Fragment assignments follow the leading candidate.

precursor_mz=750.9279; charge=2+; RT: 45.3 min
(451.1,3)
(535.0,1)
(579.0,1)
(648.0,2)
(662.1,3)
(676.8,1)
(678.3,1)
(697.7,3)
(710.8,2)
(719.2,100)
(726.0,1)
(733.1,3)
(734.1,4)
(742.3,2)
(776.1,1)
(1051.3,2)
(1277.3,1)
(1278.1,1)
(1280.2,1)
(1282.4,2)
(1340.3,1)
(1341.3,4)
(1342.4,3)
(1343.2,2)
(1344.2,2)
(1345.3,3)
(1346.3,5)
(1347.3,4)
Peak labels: y1 +K[TMTpro] (451.1)
Possible peptides: {"[TMTpro]-GLSDASSGAK[TMTpro]": "low, 60%"}
Neutral mass: 1499.841 Da

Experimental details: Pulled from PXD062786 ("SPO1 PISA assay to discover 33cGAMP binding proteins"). Derived from Bacillus phage SPO1. Recorded for this sample: material: phage-infected cell lysate; extract: soluble protein after heat treatment (PISA); multiplexed conditions: buffer control, 3′3′-cGAMP 200 µM, 3′3′-cGG 200 µM; heat gradient 48–58 °C. Digestion was done with trypsin. Peptides were fragmented with CID and the spectra were recorded on Orbitrap Eclipse. Low-resolution MS/MS; allow 0.5 m/z on fragment masses.